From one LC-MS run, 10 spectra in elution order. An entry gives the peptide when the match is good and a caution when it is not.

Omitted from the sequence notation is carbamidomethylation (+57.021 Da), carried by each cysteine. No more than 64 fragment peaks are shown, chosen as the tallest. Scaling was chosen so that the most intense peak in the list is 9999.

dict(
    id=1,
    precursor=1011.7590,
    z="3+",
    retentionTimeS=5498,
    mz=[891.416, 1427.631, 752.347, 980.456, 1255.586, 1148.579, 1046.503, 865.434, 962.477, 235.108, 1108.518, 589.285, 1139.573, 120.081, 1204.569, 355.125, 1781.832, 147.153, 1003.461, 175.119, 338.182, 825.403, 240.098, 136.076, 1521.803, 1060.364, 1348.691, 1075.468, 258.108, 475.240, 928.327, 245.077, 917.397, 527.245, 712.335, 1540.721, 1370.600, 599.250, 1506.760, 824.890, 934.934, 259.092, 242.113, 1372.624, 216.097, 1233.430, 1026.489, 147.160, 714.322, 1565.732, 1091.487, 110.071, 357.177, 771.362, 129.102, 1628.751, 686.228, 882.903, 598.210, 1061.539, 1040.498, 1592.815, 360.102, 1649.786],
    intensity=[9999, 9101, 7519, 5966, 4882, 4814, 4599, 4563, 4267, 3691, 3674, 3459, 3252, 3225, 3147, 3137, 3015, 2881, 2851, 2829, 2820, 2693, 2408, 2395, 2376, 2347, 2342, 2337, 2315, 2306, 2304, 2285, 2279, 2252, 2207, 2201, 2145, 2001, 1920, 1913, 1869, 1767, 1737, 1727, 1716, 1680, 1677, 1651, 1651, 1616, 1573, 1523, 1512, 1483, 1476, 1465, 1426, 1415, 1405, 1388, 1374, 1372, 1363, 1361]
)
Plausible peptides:
- QQDEDSENMSSPGSIGDFQDIYNHYR isolated at M+1 (99%)
Mods: none; Formula: C126H182N36O50S; Protein match: Protein ZDS1 (ZDS1, P50111); Protein's organism: Saccharomyces cerevisiae
Assigned peaks:
y1 175.119
y2 338.182
y3 475.240
y4 589.285
y5 752.347
y6 865.434
y7 980.456
y8 1108.518
y9 1255.586
y11 1427.631
y11++ 714.322
y12 1540.721
y15 1781.832
y15++ 891.416
y16++ 934.934
y8-NH3 1091.487
y15-NH3++ 882.903
b2-NH3 240.098
b3-NH3 355.125
b5-H2O 598.210
b6-NH3 686.228
b8-H2O 928.327
b11-H2O 1233.430
internal SPG 242.113
internal DE 245.077
internal QDI 357.177
internal DED 360.102
internal PGSIGD 527.245
immonium H 110.071
immonium F 120.081
immonium Y 136.076

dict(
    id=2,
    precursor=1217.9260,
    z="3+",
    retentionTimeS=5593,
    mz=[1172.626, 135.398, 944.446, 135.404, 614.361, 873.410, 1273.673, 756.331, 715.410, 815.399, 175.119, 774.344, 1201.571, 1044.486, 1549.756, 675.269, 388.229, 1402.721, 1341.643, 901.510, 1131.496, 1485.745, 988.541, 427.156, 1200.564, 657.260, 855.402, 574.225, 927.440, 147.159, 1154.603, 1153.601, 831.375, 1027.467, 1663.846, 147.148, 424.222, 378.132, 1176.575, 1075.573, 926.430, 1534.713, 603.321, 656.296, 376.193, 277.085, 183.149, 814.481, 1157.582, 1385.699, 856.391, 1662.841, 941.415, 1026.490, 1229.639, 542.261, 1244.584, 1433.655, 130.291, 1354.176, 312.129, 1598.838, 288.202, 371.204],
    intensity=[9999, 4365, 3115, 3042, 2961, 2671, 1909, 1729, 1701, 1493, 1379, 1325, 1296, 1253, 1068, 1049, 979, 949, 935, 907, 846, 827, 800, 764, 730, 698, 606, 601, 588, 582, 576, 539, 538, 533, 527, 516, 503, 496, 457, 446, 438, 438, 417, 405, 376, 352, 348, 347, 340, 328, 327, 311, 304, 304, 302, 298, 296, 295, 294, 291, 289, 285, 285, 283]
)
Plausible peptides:
- SSHDFTVVAPSNSGVNTSSLIM(ox)ETPSSSVTPAASLR isolated at M+2 (65%)
- SSHDFTVVAPSNSGVN(deam)TSSLIM(ox)ETPSSSVTPAASLR isolated at M+1 (20%)
- SSHDFTVVAPSN(deam)SGVNTSSLIM(ox)ETPSSSVTPAASLR isolated at M+1 (15%)
A deamidated peptide is hard to tell from a heavier isotope of the unmodified one.
Protein match: Suppressor protein MPT5 (MPT5, P39016); Protein's organism: Saccharomyces cerevisiae
Assigned peaks (best match):
y1 175.119
y2 288.202
y6 614.361
y7 715.410
y8 814.481
y9 901.510
y10 988.541
y11 1075.573
y12 1172.626
y13 1273.673
y14 1402.721
y15 1549.756
y16 1662.841
b3 312.129
b4 427.156
b5 574.225
b6 675.269
b7 774.344
b8 873.410
b9 944.446
y14-NH3 1385.699
y15-CH4SO 1485.745
y16-CH4SO 1598.838
b6-H2O 657.260
b7-H2O 756.331
b8-H2O 855.402
b9-H2O 926.430
b13-H2O++ 656.296
internal M(ox)E 277.085
internal M(ox)ET 378.132
b9-H2O isotope 927.440
y16 isotope 1663.846

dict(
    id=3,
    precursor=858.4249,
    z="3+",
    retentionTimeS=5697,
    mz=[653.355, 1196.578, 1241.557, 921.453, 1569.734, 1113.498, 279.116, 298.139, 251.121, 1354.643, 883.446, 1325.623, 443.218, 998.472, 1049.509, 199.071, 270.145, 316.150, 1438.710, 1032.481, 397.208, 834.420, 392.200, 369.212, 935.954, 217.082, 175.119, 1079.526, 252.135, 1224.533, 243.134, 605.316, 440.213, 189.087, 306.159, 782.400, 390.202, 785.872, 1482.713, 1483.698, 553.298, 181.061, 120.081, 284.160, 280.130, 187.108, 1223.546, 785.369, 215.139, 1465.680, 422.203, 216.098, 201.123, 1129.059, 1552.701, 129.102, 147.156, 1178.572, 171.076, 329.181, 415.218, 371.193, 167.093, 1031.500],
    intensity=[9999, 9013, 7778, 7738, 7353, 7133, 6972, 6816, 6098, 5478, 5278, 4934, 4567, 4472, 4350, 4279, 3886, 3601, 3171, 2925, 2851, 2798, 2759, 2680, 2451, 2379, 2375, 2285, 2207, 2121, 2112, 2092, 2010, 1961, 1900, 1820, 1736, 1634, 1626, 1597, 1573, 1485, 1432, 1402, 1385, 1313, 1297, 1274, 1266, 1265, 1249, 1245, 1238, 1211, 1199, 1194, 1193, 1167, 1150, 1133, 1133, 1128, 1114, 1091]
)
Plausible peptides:
- ESVVSTVSTISQLQDDTEPIHMR isolated at M+1 (99%)
Mods: none; Formula: C107H178N30O41S; Protein match: Metallothionein expression activator (ACE2, P21192); Protein's organism: Saccharomyces cerevisiae
Assigned peaks:
y1 175.119
y2 306.159
y3 443.218
y5 653.355
y6 782.400
y7 883.446
y8 998.472
y9 1113.498
y10 1241.557
y11 1354.643
y12 1482.713
y13 1569.734
y13++ 785.369
y16++ 935.954
y19++ 1079.526
y20++ 1129.059
b2 217.082
b3 316.150
b4 415.218
y4-NH3++ 270.145
y10-H2O 1223.546
y10-NH3 1224.533
y12-NH3 1465.680
y13-NH3 1552.701
b2-H2O 199.071
b3-H2O 298.139
b4-H2O 397.208
a2 189.087
internal SV 187.108
internal TV 201.123
internal TI 215.139
internal SQ 216.098
internal ISQ 329.181
y13++ isotope 785.872

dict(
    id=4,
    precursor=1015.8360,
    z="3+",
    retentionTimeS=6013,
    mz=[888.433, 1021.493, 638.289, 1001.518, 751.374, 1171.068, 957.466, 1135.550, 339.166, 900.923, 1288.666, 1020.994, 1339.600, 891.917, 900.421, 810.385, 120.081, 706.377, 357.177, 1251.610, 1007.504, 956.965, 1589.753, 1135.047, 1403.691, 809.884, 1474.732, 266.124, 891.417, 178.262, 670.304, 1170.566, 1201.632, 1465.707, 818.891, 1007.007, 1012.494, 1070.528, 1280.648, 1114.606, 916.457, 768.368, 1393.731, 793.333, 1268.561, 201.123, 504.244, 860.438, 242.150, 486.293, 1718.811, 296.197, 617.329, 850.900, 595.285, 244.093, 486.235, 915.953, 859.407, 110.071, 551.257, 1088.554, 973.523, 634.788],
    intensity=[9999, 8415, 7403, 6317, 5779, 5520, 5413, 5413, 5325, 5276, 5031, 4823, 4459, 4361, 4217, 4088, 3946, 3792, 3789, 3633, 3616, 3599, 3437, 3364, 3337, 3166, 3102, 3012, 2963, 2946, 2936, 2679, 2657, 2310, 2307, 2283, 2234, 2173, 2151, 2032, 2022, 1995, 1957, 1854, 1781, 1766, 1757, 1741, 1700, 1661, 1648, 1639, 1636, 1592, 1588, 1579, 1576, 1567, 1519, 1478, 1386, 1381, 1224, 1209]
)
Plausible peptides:
- HQITDTTNGHYAPVTYIQVEAPTGTFIA (90%)
Mods: none; Formula: C137H205N35O44; Protein match: Glutamyl endopeptidase (sspA, P0C1U8); Protein's organism: Staphylococcus aureus
Assigned peaks:
y7 706.377
b2 266.124
b5 595.285
b11 1268.561
b11++ 634.788
b12 1339.600
b12++ 670.304
b14++ 768.368
b15++ 818.891
b16++ 900.421
b17++ 956.965
b18++ 1020.994
b19++ 1070.528
b20++ 1135.047
b21++ 1170.566
b15-H2O++ 809.884
b16-H2O++ 891.417
b16-NH3++ 891.917
internal QVE-H2O 339.166
internal QVE 357.177
internal PTGTF 504.244
internal PTGTFI 617.329
immonium H 110.071
immonium F 120.081
b15-H2O++ isotope 810.385
b16++ isotope 900.923
b17++ isotope 957.466
b18++ isotope 1021.493
b20++ isotope 1135.550
b21++ isotope 1171.068

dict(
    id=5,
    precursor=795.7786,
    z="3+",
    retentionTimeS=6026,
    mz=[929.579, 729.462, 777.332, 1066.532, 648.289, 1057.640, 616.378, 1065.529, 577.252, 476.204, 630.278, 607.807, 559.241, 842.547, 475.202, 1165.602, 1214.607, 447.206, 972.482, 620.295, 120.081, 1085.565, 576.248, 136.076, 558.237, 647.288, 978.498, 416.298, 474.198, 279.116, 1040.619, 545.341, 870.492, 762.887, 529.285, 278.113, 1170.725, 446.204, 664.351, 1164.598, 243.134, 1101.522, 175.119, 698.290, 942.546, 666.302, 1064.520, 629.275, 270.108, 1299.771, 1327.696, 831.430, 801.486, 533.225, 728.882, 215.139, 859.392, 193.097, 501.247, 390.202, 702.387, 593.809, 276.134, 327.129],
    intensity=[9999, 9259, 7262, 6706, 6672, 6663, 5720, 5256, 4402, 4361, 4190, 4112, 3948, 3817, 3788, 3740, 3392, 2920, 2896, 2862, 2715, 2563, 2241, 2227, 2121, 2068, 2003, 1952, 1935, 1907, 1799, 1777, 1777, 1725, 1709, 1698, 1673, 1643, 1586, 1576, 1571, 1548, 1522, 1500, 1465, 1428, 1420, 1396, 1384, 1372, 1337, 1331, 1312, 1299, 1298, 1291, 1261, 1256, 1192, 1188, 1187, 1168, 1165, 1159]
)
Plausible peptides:
- LSYHKDDLIEIQSILAELRK isolated at M+1 (99%)
Mods: none; Formula: C107H178N28O33; Protein match: Glycerophosphocholine phosphodiesterase GDE1 (GDE1, Q02979); Protein's organism: Saccharomyces cerevisiae
Assigned peaks:
y3 416.298
y4 545.341
y5 616.378
y6 729.462
y7 842.547
y8 929.579
y9 1057.640
y10 1170.725
y11 1299.771
y16++ 942.546
b4 501.247
b7 859.392
b8 972.482
b9 1085.565
b10 1214.607
b10++ 607.807
b11 1327.696
b11++ 664.351
y9-NH3 1040.619
b13-H2O++ 762.887
immonium Y 136.076

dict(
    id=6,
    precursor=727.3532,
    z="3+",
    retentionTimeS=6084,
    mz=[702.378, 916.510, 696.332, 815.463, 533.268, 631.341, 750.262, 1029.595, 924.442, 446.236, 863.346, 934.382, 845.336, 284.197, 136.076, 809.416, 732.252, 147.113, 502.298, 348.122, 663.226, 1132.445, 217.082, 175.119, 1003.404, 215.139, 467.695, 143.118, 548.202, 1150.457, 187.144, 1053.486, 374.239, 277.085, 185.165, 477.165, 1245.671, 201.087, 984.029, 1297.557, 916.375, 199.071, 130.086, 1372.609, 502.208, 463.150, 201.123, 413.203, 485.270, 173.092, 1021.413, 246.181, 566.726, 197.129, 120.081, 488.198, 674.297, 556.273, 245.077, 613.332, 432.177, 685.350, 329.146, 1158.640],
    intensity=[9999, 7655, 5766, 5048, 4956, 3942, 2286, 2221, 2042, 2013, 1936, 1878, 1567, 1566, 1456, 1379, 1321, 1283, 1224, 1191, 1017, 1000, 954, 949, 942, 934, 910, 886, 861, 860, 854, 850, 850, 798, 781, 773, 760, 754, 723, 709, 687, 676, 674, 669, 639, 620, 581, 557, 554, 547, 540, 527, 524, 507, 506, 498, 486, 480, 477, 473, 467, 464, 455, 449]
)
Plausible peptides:
- AEM(ox)EADSLASELTLAEQQVK isolated at M+1 (99%)
Mods: oxidation on M3; Formula: C90H151N23O37S; Protein match: Structural maintenance of chromosomes protein 4 (SMC4, Q12267); Protein's organism: Saccharomyces cerevisiae
Assigned peaks:
y1 147.113
y2 246.181
y3 374.239
y4 502.298
y5 631.341
y6 702.378
y7 815.463
y8 916.510
y9 1029.595
y10 1158.640
y11 1245.671
b2 201.087
b3 348.122
b4 477.165
b5 548.202
b6 663.226
b7 750.262
b8 863.346
b9 934.382
b10 1021.413
b11 1150.457
y1-NH3 130.086
y4-NH3 485.270
y5-H2O 613.332
y6-NH3 685.350
b7-H2O 732.252
b8-H2O 845.336
b9-H2O 916.375
b10-H2O 1003.404
b11-H2O 1132.445
a2 173.092
internal LT-CO 187.144
internal LT-H2O 197.129
internal SE-H2O 199.071
internal SL 201.123
internal LT 215.139
internal SE 217.082
internal EM(ox) 277.085
internal AEQ 329.146
internal M(ox)EAD 463.150

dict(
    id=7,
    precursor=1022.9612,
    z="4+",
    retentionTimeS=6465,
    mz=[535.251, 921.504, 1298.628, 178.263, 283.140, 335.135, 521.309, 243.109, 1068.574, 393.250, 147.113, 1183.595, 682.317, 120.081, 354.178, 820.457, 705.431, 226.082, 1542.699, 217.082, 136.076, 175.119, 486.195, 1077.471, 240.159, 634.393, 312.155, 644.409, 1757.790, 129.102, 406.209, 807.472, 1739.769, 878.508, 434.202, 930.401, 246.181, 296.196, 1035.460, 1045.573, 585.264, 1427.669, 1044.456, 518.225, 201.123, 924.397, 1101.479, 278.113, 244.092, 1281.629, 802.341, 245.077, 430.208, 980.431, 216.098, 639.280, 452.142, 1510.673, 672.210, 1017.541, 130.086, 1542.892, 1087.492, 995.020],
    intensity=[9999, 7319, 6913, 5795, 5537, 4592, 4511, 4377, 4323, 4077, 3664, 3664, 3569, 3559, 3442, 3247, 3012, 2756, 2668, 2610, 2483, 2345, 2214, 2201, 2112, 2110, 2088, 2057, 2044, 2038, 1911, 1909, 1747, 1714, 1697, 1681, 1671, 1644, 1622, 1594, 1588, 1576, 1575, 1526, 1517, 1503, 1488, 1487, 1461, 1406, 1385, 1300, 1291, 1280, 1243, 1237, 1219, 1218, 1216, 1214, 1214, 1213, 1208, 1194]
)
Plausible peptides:
- NQGADVTNTTQDNGGDKELEMIGGTN(deam)EDDFTDAIQFVK (70%)
- NQGADVTNTTQDN(deam)GGDKELEMIGGTNEDDFTDAIQFVK (10%)
- anything else (20%)
Assigned peaks (best match):
y1 147.113
y2 246.181
y3 393.250
y4 521.309
y5 634.393
y6 705.431
y7 820.457
y8 921.504
y9 1068.574
y10 1183.595
y11 1298.628
y12 1427.669
y13 1542.699
y16 1757.790
b2 243.109
b5 486.195
b6 585.264
b20++ 1044.456
y1-H2O 129.102
y1-NH3 130.086
y16-H2O 1739.769
b2-NH3 226.082
b20-H2O++ 1035.460
internal VT 201.123
internal TN 216.098
internal TN(deam) 217.082
internal QD 244.092
internal N(deam)E 245.077
immonium F 120.081

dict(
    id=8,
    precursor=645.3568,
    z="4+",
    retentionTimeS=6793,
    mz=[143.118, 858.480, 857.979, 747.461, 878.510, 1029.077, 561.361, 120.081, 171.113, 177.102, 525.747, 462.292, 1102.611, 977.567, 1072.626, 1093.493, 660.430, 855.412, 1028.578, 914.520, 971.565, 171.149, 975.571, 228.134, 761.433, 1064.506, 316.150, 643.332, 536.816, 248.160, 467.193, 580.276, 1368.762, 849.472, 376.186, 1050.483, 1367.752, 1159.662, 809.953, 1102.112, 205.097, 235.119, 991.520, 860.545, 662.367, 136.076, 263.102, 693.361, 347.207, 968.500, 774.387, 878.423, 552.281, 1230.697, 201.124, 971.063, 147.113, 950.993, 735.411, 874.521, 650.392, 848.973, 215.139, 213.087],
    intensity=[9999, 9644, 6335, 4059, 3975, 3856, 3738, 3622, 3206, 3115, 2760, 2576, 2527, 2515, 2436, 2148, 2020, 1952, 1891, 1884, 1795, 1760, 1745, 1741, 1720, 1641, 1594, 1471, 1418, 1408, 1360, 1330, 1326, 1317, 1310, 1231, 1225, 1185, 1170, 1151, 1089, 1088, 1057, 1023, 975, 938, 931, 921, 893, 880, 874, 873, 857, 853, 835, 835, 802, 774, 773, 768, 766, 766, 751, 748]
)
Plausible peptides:
- AVGFFDLLPHIHASPDISVVTLTK isolated at M+1 (99%)
Mods: none; Formula: C121H189N29O33; Protein match: Adenylate cyclase (CYR1, P08678); Protein's organism: Saccharomyces cerevisiae
Assigned peaks:
y1 147.113
y2 248.160
y4 462.292
y5 561.361
y6 660.430
y7 747.461
y8 860.545
y9 975.571
y10 1072.626
y10++ 536.816
y11 1159.662
y12 1230.697
y13 1367.752
y16++ 857.979
y17++ 914.520
y18++ 971.063
y19++ 1028.578
y20++ 1102.112
b2 171.113
b3 228.134
y16-H2O++ 848.973
y16-NH3++ 849.472
a2 143.118
internal GF-CO 177.102
internal IS 201.124
internal GF 205.097
internal PD 213.087
internal TL 215.139
internal PH 235.119
internal FD 263.102
internal DIS 316.150
internal FDL 376.186
internal GFFD 467.193
internal PHIHAS 643.332
immonium F 120.081
y16++ isotope 858.480
y18++ isotope 971.565
y19++ isotope 1029.077
y20++ isotope 1102.611
y13 isotope 1368.762

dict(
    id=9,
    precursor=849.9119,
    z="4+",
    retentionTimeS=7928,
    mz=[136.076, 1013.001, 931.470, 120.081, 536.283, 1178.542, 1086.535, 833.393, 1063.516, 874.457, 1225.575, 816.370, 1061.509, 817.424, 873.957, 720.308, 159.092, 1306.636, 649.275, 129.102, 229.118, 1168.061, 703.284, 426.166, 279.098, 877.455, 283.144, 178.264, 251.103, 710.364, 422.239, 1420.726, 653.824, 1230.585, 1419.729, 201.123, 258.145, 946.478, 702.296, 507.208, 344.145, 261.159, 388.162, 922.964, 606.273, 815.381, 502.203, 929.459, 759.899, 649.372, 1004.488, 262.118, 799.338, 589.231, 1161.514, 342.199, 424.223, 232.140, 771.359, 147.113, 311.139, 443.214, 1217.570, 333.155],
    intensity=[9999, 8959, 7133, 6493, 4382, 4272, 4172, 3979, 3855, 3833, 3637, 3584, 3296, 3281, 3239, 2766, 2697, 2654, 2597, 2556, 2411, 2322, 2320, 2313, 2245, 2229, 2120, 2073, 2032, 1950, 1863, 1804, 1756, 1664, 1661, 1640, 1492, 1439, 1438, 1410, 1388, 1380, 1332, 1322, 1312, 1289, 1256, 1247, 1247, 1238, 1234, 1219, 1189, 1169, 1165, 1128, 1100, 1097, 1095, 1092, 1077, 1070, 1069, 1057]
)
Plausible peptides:
- NSWNFALIDYFYDLDVLKDGENNINFQK isolated at M+1 (99%)
Mods: none; Formula: C157H223N37O48; Protein match: Condensin complex subunit 2 (BRN1, P38170); Protein's organism: Saccharomyces cerevisiae
Assigned peaks:
y1 147.113
y3 422.239
y4 536.283
y5 649.372
y7 877.455
y9 1063.516
y10 1178.542
y11 1306.636
y11++ 653.824
y12 1419.729
y12++ 710.364
y13++ 759.899
y14++ 817.424
y15++ 873.957
y16++ 931.470
y17++ 1013.001
y18++ 1086.535
y19++ 1168.061
y20++ 1225.575
b3 388.162
b4 502.203
b5 649.275
b6 720.308
b7 833.393
b8 946.478
b9 1061.509
y1-H2O 129.102
y2-NH3 258.145
y10-NH3 1161.514
y16-NH3++ 922.964
y17-NH3++ 1004.488
b6-H2O 702.296
b6-NH3 703.284
b7-H2O 815.381
b7-NH3 816.370
b8-NH3 929.459
internal ID-CO 201.123
internal ID 229.118
internal DY-CO 251.103
internal NF 262.118
internal DY 279.098
internal YF-CO 283.144
internal YF 311.139
internal NFA 333.155
internal LID 342.199
internal DLD 344.145
internal DYF 426.166
internal DLDV 443.214
internal YDLD 507.208
internal DYFY 589.231
immonium F 120.081
immonium Y 136.076
immonium W 159.092
y15++ isotope 874.457
y12 isotope 1420.726

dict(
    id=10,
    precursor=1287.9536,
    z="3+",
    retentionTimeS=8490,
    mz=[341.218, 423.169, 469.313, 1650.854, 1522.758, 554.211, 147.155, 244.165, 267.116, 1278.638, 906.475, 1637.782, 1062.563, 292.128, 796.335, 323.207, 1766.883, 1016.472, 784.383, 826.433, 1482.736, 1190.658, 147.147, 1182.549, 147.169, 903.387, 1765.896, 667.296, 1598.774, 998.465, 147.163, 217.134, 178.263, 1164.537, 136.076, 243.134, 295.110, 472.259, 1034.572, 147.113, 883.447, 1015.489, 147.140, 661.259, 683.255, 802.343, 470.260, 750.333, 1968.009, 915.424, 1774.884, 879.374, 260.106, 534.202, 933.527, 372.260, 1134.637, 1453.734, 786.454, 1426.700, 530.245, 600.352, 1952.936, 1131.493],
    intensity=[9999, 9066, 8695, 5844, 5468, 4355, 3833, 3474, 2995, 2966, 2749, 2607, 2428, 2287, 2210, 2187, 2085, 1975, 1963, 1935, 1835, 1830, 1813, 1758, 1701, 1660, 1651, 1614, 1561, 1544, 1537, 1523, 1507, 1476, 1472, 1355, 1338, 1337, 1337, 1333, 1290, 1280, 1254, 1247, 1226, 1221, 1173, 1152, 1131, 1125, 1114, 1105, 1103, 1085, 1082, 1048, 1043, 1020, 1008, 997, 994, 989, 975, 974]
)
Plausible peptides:
- MYQMITMGGNAELELVDSLDPFSEGVTFSVMPPKK (90%)
Mods: none; Formula: C171H269N39O54S4; Protein match: Structural maintenance of chromosomes protein 4 (SMC4, Q12267); Protein's organism: Saccharomyces cerevisiae
Assigned peaks:
y1 147.113
y3 372.260
y4 469.313
y5 600.352
y7 786.454
y8 933.527
y9 1034.572
y11 1190.658
y15 1650.854
y16 1765.896
y16++ 883.447
y27++ 1453.734
b2 295.110
b3 423.169
b4 554.211
b5 667.296
b6-H2O 750.333
a2 267.116
internal PPK 323.207
immonium Y 136.076

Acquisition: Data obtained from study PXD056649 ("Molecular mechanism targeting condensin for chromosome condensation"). Species of origin: Saccharomyces cerevisiae. Crosslinking mass spectrometry of recombinant budding yeast proteins to map how the shugoshin Sgo1 binds the condensin subunit Ycg1. Full-length Sgo1 with the condensin holo-complex, and an Sgo1 fragment (350-590) with a Ycg1-Brn1 subcomplex, were crosslinked with BS3 or EDC and the crosslinked bands were digested and analysed. The sample: material: recombinant full-length Sgo1 with condensin holo-complex; treatment: BS3 crosslinking; extract: gel band, GluC then trypsin digest. The enzyme used for digestion was trypsin. The mass spectrometer was Orbitrap Fusion Lumos.